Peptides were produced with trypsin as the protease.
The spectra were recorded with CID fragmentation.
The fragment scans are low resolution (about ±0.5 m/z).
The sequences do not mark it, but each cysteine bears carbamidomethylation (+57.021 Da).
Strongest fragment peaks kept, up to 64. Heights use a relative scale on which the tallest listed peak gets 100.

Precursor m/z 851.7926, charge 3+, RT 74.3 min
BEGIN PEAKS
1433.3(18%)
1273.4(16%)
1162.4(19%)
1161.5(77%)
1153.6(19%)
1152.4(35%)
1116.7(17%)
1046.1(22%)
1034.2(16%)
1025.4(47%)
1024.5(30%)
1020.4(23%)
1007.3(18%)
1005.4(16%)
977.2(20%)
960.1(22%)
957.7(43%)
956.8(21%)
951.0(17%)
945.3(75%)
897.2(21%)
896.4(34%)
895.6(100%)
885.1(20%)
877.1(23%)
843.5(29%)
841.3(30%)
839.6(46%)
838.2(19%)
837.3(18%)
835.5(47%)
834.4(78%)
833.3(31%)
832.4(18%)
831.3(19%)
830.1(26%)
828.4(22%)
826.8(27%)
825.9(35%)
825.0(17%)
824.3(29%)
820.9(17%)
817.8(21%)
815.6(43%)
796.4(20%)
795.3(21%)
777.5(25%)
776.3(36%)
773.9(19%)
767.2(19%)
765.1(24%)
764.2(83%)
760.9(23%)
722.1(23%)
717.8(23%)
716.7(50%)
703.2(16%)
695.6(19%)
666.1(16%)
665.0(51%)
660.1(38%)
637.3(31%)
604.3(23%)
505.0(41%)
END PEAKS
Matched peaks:
y4+ 505.0
y5+ 665.0
y6+ 764.2
y8+ 977.2
y9+ 1034.2
b14++ 660.1
b15++ 716.7
b19++ 895.6
b20++ 945.3
b21++ 1025.4
b23++ 1161.5
y5+ isotope 666.1
y6+ isotope 765.1
Leading candidate: VLLISAGASHSVALLSGNVVCSWGR (90%)
PTMs: only the fixed ones
Formula: C112H185N33O33S
Calculated mass: 2552.3533 Da
Precursor error: +1.0 ppm
Bond coverage: 8 of 24
Neutral mass: 2552.356 Da